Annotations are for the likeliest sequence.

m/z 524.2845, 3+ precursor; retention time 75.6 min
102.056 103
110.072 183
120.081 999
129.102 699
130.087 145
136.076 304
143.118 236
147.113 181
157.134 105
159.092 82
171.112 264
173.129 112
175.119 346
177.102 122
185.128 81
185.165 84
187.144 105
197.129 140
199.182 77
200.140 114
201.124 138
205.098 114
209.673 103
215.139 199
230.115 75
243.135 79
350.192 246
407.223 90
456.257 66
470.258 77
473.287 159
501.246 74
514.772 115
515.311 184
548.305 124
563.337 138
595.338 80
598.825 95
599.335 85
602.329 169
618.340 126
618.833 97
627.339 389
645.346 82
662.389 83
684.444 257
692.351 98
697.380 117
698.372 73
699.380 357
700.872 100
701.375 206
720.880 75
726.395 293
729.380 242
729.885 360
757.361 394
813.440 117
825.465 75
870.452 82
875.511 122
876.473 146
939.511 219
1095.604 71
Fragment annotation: [(175.12, "y1"), (563.34, "y4"), (726.40, "y5"), (825.47, "y6"), (939.51, "y7"), (470.26, "y7++"), (1095.60, "y9"), (548.31, "y9++"), (598.83, "y10++"), (627.34, "y11++"), (700.87, "y12++"), (729.38, "y13++"), (171.11, "b2"), (875.51, "y7-CH4SO"), (595.34, "y11-CH4SO++"), (618.34, "y11-H2O++"), (618.83, "y11-NH3++"), (692.35, "y12-NH3++"), (697.38, "y13-CH4SO++"), (720.88, "y13-NH3++"), (143.12, "a2"), (120.08, "imm. F"), (136.08, "imm. Y"), (729.89, "y13++ 13C")]
Likeliest peptide: LGFGTGVNVYLM[Oxidation]KR - near certain, 99%
Modifications: oxidation on M12 | Elemental formula: C71H115N19O19S | Theoretical neutral mass: 1569.8337 Da | Intensity explained: 46% | Cleavages seen: 10 of 13 | Order not shown by the fragments: G6-V7, L11-K13

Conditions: The sample was obtained from Homo sapiens. Recorded for this sample: material: cultured breast cancer cells. Proteins were digested with trypsin. Acquired with HCD fragmentation.